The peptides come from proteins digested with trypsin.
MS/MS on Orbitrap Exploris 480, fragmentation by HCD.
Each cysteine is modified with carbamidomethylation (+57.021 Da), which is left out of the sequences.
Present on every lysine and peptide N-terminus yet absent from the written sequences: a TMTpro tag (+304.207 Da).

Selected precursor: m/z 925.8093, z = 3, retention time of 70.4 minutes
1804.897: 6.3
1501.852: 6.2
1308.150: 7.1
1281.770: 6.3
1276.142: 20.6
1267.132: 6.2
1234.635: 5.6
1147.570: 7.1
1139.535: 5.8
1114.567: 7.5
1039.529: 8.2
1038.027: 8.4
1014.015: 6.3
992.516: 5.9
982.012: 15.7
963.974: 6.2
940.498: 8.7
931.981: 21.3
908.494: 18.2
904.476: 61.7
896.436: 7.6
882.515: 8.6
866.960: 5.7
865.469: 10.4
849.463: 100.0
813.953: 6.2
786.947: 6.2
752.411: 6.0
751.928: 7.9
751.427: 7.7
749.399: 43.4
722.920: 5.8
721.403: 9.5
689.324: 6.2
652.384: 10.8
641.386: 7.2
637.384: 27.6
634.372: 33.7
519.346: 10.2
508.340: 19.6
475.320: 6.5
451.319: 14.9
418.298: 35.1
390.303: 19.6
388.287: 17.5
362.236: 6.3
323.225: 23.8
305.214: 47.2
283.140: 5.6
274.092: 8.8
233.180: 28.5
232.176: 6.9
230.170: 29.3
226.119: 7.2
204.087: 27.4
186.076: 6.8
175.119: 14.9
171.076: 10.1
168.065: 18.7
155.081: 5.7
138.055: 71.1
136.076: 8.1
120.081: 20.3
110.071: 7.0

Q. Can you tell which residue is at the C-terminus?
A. K (lysine).

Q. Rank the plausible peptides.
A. ITDN(deam)M(ox)FCAGYKPDEGK (secure, 99%)

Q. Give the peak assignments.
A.
  451.319 y1
  508.340 y2
  637.384 y3
  752.411 y4
  849.463 y5
  1281.770 y6
  641.386 y6^2+
  722.920 y7^2+
  1501.852 y8
  751.427 y8^2+
  786.947 y9^2+
  866.960 y10^2+
  940.498 y11^2+
  1014.015 y12^2+
  418.298 b1
  519.346 b2
  634.372 b3
  749.399 b4
  896.436 b5
  963.974 b11^2+
  931.981 y11-17^2+
  982.012 y12-64^2+
  1139.535 b7-64
  390.303 a1
  721.403 a4
  904.476 precursor-64^3+
  120.081 immonium F
  136.076 immonium Y
  305.214 tag ion
  751.928 y8^2+ M+1

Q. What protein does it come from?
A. Prothrombin (F2, P00734), residues 544 to 559.

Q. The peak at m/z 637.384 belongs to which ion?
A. What appears at m/z 637.384 is y3, namely the last 3 residues (EGK), charge 1+.

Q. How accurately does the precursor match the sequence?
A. Computed m/z 925.8098, giving -0.6 ppm error.

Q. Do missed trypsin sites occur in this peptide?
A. The peptide contains none.